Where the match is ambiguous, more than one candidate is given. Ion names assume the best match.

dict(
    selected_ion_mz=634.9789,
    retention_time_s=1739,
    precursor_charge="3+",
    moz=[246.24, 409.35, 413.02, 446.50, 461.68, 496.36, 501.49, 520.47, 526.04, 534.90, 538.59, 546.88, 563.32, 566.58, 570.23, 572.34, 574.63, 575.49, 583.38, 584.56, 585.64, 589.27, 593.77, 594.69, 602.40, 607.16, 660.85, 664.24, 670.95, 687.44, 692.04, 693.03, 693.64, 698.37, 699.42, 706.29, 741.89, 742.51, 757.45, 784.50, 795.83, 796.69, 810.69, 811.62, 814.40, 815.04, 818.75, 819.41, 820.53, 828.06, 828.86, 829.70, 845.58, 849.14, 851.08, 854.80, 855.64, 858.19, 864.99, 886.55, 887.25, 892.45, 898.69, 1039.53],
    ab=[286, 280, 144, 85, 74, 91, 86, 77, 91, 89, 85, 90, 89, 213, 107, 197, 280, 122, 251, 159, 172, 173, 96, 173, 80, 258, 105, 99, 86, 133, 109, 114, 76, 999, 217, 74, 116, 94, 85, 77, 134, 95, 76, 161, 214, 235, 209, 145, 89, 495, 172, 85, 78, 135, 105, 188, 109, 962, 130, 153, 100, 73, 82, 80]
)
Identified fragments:
- y3, 409.35
- y4, 496.36
- y5, 583.38
- y6, 698.37
- y7, 811.62
- y8, 898.69
- y11 2+, 607.16
- y12 2+, 670.95
- y13 2+, 706.29
- y15 2+, 814.40
- y16 2+, 858.19
- b6, 563.32
- b9 2+, 446.50
- b11 2+, 546.88
- b13 2+, 660.85
- b17 2+, 864.99
- y17-H2O 2+, 892.45
- y6 isotope, 699.42
Interpretation: TSSDTAKVTNSLDSSPHR (99%)
PTMs: none; Chemical formula: C76H127N25O32; Monoisotopic mass: 1901.9079 Da; Mass error: +3.7 ppm; Bond coverage: 13 of 17; From protein: Ryanodine receptor 2 (Ryr2, E9Q401); Species: Mus musculus; Measured neutral mass: 1901.915 Da; Order not fixed by the main ion series: T1-S2, D4-T5, V8-T9, P16-H17

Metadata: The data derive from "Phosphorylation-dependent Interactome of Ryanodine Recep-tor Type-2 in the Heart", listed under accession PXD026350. The sample derives from Mus musculus. Recorded for this sample: material: heart ventricle lysate. Peptides were produced with trypsin as the protease. Acquired on LTQ Orbitrap Discovery with CID. The fragment scans are low resolution (about ±0.5 m/z).